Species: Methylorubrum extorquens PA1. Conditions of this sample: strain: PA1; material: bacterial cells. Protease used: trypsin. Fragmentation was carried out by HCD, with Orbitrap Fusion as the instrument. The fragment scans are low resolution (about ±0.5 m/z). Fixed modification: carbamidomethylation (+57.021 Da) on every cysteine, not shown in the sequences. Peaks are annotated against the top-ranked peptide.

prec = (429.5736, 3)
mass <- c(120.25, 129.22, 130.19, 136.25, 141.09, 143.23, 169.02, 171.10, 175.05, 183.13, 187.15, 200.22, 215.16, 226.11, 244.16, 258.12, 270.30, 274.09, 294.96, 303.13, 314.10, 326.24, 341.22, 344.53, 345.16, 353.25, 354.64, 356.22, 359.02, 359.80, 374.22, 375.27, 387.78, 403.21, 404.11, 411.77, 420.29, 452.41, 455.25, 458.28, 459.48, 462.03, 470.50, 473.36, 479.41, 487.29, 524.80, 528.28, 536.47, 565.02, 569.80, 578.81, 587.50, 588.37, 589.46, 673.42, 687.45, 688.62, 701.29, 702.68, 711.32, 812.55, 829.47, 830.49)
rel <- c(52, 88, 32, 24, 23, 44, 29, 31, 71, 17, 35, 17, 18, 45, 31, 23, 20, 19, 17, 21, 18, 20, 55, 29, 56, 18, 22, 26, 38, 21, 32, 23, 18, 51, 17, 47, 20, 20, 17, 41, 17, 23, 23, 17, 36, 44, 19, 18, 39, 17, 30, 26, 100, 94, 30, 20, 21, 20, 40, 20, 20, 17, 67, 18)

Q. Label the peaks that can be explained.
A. y10(2+) or y5 = 587.50; y1 = 175.05; y7 or b7 = 829.47; y3 = 345.16; y4 or b4 = 458.28; y6 = 701.29; y8(2+) = 479.41; a2 = 187.15; y2 = 274.09; b2 = 215.16

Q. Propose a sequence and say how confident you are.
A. LTDKQNEIAVR
Confidence: confident, 99%

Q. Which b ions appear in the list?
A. b2.

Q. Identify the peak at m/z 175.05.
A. m/z 175.05 is y1: the last residue (R), charge 1+.

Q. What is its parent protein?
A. UvrABC system protein A (uvrA, A0A2N9ALM6), residues 493 to 503.

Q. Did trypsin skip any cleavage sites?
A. 1 (after K4).